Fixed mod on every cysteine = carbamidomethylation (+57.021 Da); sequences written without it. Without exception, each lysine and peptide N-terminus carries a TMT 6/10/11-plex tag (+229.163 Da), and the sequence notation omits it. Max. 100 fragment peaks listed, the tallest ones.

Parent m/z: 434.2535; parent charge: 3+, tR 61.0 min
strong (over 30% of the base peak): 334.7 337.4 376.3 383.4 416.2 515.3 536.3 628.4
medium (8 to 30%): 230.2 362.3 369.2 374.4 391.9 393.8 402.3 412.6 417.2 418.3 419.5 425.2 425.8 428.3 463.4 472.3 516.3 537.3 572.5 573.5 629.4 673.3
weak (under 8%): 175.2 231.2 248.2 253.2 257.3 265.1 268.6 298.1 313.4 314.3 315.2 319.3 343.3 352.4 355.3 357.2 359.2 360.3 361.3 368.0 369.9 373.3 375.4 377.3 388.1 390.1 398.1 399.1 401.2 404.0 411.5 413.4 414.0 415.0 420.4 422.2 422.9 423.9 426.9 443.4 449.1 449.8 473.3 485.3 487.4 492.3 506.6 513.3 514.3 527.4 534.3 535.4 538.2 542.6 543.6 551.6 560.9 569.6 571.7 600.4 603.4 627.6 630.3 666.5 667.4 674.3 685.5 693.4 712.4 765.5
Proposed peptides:
* GEVIHCK (prob. 95%)
Modified residues: only the fixed ones | Molecular formula: C51[13C]8H99N13[15N]2O15S | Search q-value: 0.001 | Organism: Homo sapiens | Observed mass: 1299.739 Da | Order not fixed by the main ion series: G1-E2
Labelled peaks: y3++ = 337.4, b5-H2O++ = 374.4, y1 = 376.3, y1 M+1 = 377.3, b5++ = 383.4, y4++ = 393.8, b2 = 416.2, p-H2O+++ = 428.3, b6++ = 463.4, b3 = 515.3, b3 M+1 = 516.3, y2 = 536.3, y2 M+1 = 537.3, b4 = 628.4, b4 M+1 = 629.4, y3 = 673.3, y3 M+1 = 674.3, b5 = 765.5

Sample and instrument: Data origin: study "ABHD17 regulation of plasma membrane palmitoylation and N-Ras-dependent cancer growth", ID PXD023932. Origin (species): Homo sapiens. Sample conditions: strain: OCI-AML3; material: cells. Proteins were cut into peptides with trypsin. Fragmentation mode: CID. Fragment m/z values are accurate only to about 0.5.